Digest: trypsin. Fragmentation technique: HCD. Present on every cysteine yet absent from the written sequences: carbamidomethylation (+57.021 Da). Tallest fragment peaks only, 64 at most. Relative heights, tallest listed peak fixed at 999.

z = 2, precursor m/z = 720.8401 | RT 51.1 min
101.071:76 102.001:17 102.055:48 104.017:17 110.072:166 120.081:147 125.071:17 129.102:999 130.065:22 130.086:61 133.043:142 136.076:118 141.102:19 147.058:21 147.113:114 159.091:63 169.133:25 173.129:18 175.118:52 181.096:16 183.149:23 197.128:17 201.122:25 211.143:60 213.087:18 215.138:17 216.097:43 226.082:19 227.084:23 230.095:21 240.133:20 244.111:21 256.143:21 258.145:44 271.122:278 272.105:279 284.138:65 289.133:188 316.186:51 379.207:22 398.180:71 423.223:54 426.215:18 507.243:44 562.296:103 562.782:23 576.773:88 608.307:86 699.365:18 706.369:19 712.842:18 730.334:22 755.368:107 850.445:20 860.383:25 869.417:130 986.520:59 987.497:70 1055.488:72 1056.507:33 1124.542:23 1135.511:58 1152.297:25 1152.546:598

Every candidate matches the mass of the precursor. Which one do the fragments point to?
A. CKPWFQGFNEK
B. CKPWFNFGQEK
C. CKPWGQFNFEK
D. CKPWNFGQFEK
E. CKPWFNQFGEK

D, i.e. CKPWNFGQFEK. Matches among the b and y ions: 6 for A, 7 for B, 7 for C, 9 for D and 7 for E.

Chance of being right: 99%
Peak assignments: {"imm(Q)": 101.071, "imm(E)": 102.055, "imm(F)": 120.081, "y1-H2O": 129.102, "y1-NH3": 130.086, "a1": 133.043, "y1": 147.113, "imm(W)": 159.091, "internal-PW-CO": 256.143, "y2-H2O": 258.145, "b2-H2O": 271.122, "b2-NH3": 272.105, "internal-PW": 284.138, "b2": 289.133, "internal-PWN": 398.180, "y3": 423.223, "y9++": 576.773, "y5": 608.307, "internal-PWNFGQ": 730.334, "y6": 755.368, "y7": 869.417, "y8": 1055.488, "y9-NH3": 1135.511, "y9": 1152.546}